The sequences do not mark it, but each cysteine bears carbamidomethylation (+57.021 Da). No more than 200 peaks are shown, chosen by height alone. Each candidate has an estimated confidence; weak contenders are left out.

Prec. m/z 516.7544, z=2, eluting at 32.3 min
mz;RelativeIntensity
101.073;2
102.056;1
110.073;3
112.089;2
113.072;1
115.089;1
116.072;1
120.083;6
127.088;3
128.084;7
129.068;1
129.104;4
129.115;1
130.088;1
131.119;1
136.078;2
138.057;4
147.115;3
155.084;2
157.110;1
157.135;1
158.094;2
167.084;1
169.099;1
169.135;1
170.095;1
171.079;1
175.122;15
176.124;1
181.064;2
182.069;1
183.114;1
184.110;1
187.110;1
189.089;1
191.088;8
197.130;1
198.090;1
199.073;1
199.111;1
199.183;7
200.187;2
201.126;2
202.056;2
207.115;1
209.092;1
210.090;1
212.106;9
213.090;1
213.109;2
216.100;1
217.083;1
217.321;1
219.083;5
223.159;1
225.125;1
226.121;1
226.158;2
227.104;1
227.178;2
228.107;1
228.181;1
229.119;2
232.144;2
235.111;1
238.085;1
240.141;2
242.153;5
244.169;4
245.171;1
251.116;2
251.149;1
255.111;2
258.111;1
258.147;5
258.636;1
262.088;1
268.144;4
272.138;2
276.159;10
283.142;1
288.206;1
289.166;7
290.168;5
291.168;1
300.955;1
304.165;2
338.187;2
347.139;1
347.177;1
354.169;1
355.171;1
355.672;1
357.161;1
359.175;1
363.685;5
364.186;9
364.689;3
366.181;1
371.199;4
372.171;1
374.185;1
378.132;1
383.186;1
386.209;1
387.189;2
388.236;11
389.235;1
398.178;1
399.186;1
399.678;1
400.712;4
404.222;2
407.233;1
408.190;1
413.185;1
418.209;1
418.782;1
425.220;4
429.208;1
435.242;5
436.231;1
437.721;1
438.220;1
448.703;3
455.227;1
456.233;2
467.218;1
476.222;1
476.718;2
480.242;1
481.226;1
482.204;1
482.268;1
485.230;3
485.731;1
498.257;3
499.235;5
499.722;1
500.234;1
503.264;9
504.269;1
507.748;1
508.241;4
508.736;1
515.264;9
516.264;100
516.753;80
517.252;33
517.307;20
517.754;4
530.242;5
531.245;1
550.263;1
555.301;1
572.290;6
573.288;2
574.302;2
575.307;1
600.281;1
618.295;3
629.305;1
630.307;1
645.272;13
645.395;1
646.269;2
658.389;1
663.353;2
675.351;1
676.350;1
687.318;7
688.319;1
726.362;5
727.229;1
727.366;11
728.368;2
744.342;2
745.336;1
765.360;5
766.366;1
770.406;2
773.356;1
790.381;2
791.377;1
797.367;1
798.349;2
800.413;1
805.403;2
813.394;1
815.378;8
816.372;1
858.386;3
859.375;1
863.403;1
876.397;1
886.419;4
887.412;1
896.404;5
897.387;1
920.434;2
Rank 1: [Gln->pyro-Glu]-QRFDDVNR
Match confidence: 99%
Mods: cyclisation to pyroglutamate on the N-terminus
Elemental formula: C43H65N15O15
Cleavages seen: 6 of 7
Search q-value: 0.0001
Order taken from the database: Q1-R2
Fragment assignments:
101.073  imm. Q
112.089  imm. R-NH3
120.083  imm. F
129.115  imm. R
157.110  y1-H2O
158.094  y1-NH3
175.122  y1
176.124  y1 M+1
251.116  b2-NH3
268.144  b2
272.138  y2-NH3
289.166  y2
378.132  internal FDD
383.186  y6++
388.236  y3
503.264  y4
504.269  y4 M+1
507.748  precursor-H2O++
508.241  precursor-NH3++
516.753  precursor++
517.252  precursor++ M+1
517.754  precursor++ M+2
530.242  b4
531.245  b4 M+1
600.281  y5-H2O
618.295  y5
645.272  b5
744.342  b6
765.360  y6
766.366  y6 M+1
858.386  b7
Apparently also in the isolation window: M[Oxidation]AQDFSYR (2+, m/z 517.23): b2 219.083, y2 338.187, y3 425.220, y4 572.290, y5 687.318, y6 815.378, y7 886.419

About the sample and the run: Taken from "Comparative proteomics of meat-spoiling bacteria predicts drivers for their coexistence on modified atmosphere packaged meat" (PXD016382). The enzyme used for digestion was trypsin. Mass spectrometer: Q Exactive HF-X. Fragmentation method: HCD.